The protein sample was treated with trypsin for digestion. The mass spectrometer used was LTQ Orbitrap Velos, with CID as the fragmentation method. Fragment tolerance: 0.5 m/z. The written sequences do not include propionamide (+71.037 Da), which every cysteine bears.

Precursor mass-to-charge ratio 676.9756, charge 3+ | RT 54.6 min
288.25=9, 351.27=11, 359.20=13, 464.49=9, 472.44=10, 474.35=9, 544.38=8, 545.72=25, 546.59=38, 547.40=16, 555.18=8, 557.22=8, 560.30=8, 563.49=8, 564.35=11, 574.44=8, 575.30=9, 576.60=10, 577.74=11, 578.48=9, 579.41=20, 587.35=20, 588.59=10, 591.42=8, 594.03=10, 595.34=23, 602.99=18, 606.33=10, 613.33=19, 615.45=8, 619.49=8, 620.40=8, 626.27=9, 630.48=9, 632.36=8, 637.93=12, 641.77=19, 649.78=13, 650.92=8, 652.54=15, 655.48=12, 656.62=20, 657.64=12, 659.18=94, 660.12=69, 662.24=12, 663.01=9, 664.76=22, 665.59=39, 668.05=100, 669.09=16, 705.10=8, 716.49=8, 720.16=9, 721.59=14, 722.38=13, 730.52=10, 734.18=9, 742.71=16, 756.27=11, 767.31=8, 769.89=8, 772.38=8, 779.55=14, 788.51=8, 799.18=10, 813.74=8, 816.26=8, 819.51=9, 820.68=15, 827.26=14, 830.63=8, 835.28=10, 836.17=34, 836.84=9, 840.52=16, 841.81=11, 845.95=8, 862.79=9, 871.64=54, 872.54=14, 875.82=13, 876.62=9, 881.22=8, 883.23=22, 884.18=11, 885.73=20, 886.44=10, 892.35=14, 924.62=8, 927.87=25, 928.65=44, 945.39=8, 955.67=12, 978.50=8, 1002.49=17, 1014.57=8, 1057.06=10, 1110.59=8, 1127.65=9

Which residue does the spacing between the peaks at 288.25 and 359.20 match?
Subtraction gives 70.95, which matches the residue mass of alanine (A) (71.04).

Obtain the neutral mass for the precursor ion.
Take the m/z, subtract 1.00728, multiply what remains by 3, and you get 2027.905 Da.

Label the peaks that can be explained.
659.18 b6-H2O, 871.64 b15^2+, 836.17 b14^2+, 927.87 b16^2+, 595.34 y10^2+, 587.35 y5, 840.52 b7, 779.55 b13^2+, 359.20 y3, 472.44 y4, 288.25 y2, 830.63 y7, 716.49 y6, 560.30 b5-H2O, 591.42 b10-H2O^2+, 945.39 y8

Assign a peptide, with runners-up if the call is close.
VM[Oxidation]PSFVYDEDNEDLAIR 99%

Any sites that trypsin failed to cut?
There are none.

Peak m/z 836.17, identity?
Ion b14^2+ is the peak at m/z 836.17: the first 14 residues (VMPSFVYDEDNEDL), charge 2+.